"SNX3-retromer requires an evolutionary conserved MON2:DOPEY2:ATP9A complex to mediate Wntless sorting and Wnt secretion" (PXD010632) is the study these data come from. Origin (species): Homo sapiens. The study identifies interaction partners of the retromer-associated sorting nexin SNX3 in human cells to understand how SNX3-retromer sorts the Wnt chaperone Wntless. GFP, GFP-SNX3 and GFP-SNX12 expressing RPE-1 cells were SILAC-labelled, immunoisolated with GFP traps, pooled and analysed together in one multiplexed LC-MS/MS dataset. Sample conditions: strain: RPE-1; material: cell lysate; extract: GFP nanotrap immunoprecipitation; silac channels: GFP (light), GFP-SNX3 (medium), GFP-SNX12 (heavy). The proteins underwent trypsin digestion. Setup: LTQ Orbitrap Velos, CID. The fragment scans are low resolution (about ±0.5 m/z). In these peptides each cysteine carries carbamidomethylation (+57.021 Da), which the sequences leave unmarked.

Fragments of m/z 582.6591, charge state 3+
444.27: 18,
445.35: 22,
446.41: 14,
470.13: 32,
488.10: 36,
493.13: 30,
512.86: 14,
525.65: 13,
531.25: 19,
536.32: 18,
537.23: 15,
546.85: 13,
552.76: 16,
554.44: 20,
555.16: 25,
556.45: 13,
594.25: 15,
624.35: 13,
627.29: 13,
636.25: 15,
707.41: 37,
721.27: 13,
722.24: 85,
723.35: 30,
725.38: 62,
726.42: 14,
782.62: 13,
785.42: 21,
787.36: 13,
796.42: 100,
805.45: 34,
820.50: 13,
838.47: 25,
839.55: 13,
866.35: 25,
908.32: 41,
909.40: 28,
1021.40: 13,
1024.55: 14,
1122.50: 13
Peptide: R[+10.0083]NPDTQWITK[+8.0142]PVHK[+8.0142]
Confidence in the match: very high
Elemental formula: C59[13C]18H122N16[15N]8O21; Bond coverage: 8 of 13; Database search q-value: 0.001; Protein: Large ribosomal subunit protein eL15 (RPL15, P61313); Neutral mass: 1744.955 Da
Fragment annotation: 470.13 [y4-H2O], 488.10 [y4], 493.13 [b4], 512.86 [y8^2], 552.76 [b9-H2O^2], 594.25 [b5], 624.35 [y5], 627.29 [y10^2], 722.24 [b6], 723.35 [b6+i], 725.38 [y6], 726.42 [y6+i], 787.36 [b13-H2O^2], 796.42 [b13^2], 838.47 [y7], 839.55 [y7+i], 908.32 [b7], 909.40 [b7+i], 1021.40 [b8], 1024.55 [y8], 1122.50 [b9]